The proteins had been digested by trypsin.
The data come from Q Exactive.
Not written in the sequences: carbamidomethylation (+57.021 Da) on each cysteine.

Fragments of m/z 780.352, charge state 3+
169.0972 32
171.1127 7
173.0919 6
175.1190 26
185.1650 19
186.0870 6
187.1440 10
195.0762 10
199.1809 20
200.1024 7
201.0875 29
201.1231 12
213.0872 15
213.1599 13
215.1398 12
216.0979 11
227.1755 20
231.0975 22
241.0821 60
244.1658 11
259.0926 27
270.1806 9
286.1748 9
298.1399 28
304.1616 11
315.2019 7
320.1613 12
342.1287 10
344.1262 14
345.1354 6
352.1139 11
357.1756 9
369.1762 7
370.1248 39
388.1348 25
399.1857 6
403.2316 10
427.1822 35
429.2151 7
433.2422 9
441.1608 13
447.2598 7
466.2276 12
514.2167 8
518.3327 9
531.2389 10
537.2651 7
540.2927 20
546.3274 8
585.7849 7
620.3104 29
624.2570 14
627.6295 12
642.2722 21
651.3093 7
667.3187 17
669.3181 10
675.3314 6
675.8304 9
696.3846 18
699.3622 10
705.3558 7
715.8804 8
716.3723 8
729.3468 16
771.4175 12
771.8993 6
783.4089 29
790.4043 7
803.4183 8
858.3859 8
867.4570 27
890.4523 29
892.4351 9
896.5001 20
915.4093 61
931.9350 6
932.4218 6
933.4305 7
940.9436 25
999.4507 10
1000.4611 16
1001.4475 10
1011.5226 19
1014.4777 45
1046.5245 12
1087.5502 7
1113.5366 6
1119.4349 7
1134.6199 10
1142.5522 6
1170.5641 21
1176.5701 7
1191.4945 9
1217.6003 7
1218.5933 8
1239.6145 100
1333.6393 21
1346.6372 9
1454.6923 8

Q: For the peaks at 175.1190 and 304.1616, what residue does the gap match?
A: Delta = 129.0426; match: glutamate (E) (residue mass 129.0426).

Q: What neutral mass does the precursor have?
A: In daltons, 2338.034, from (m/z − 1.00728) × 3.

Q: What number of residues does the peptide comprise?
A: Peptide length = 21 residues.

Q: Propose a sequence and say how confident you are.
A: EEEAPAEESQPMDLSGVHVER, probability 99%

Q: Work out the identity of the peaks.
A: y1 = 175.1190; y2 = 304.1616; y3 = 403.2316; y4 = 540.2927; y6 = 696.3846; y7 = 783.4089; y8 = 896.5001; y9 = 1011.5226; y10 = 1142.5522; y11 = 1239.6145; y11(2+) = 620.3104; y13 = 1454.6923; y17(2+) = 940.9436; y18(3+) = 651.3093; b2 = 259.0926; b3 = 388.1348; y12-H2O(2+) = 675.3314; y12-NH3(2+) = 675.8304; y17-H2O(2+) = 931.9350; y17-NH3(2+) = 932.4218; b2-H2O = 241.0821; b3-H2O = 370.1248; b4-H2O = 441.1608; a2 = 231.0975; int. EAP = 298.1399; int. PMD = 344.1262; int. EAPA = 369.1762; int. EEAP = 427.1822; int. PAEES = 514.2167; int. PAEESQ = 642.2722